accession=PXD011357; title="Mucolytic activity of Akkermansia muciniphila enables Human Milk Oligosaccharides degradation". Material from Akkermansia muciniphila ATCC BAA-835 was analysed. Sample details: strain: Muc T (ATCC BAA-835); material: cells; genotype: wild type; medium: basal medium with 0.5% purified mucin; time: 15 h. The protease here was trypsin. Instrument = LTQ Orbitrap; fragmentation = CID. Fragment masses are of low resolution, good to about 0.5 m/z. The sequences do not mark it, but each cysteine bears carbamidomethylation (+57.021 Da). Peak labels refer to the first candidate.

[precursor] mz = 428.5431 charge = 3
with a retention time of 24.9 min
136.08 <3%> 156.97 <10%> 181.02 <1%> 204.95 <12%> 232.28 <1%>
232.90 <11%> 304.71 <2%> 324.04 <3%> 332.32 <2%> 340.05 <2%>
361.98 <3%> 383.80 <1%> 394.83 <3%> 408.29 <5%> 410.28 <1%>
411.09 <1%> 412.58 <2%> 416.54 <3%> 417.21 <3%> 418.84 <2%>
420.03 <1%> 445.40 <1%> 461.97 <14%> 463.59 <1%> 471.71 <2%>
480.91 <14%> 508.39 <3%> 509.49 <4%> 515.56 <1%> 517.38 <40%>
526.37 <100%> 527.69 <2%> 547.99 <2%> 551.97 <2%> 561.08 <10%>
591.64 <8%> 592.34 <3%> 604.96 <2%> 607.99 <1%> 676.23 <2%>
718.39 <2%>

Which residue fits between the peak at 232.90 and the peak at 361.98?
Spacing 129.08 -> glutamate (E), residue mass 129.04.

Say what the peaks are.
461.97 y8 2+; 526.37 y9 2+ +E; 591.64 y10 2+ +M; 394.83 y10 3+; 232.90 b2 +TM; 361.98 b3 +E; 517.38 y9-H2O 2+; 204.95 a2; 136.08 Imm-Y

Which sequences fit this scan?
TMEGFGIHTYK
Posterior probability: 99%
Runners-up: none in contention

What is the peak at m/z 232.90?
Peak m/z 232.90 -> b2: the first 2 residues (TM), charge 1+.

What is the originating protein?
Catalase (Amuc_2070, B2UPA8), residues 266 to 276.

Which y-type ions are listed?
y8, y9 and y10.